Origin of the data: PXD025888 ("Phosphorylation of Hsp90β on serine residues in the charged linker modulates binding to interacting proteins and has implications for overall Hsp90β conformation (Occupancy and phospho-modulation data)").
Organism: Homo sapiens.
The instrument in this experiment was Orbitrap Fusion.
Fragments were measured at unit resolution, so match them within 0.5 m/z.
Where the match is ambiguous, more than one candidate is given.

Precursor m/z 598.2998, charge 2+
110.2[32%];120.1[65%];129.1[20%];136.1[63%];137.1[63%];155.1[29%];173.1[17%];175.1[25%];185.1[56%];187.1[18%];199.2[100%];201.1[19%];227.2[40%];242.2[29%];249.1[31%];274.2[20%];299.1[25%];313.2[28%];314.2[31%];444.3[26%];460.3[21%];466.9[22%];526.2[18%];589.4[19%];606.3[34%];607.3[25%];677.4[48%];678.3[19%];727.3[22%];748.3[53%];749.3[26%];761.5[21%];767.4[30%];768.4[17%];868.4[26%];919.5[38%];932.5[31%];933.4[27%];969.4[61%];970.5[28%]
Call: ILTTC(cam)YMASK(+8) (99%)
Chemical formula: C45[13C]6H86N10[15N]2O16S2
Error: -1.5 ppm
Matched intensity: 38%
Bonds covered: 8 of 9
Protein match: Glutamine-dependent NAD(+) synthetase (NADSYN1, Q6IA69)
Location: 412-421
Protein's organism: Homo sapiens
Order not shown by the fragments: none
Ions assigned: [(136.1, "Y immonium"), (155.1, "y1+"), (199.2, "a2+"), (227.2, "b2+"), (242.2, "y2+"), (313.2, "y3+"), (444.3, "y4+"), (607.3, "y5+"), (767.4, "y6+"), (768.4, "y6+ M+1"), (868.4, "y7+"), (969.4, "y8+"), (970.5, "y8+ M+1")]